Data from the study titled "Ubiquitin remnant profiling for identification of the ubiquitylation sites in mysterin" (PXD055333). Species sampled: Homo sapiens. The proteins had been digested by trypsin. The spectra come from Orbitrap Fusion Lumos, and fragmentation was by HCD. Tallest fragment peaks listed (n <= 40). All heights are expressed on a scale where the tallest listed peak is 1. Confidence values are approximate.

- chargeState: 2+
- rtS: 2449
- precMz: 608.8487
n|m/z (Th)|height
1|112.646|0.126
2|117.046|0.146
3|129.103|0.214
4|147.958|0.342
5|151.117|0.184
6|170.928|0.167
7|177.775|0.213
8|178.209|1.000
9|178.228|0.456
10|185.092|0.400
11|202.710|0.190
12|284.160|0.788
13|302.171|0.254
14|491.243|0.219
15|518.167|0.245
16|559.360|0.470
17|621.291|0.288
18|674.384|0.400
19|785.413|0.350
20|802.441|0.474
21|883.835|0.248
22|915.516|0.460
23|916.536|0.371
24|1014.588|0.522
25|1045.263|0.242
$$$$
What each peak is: y1-H2O+ 129.103, b2-H2O+ 185.092, b3-H2O+ 284.160, b3+ 302.171, y4+ 559.360, y5+ 674.384, y6-NH3+ 785.413, y6+ 802.441, y7+ 915.516, y8+ 1014.588
Candidates:
1) TTVIQDGIK(gg)K (very likely)
Modifications: a diglycine remnant of ubiquitin on K9; Monoisotopic mass: 1215.6823 Da; Precursor error: +0.4 ppm; Bond coverage: 5 of 9; Protein: General transcription factor 3C polypeptide 1 (GTF3C1, Q12789); Neutral mass: 1215.683 Da; Residues whose order the peaks leave open: G7-K10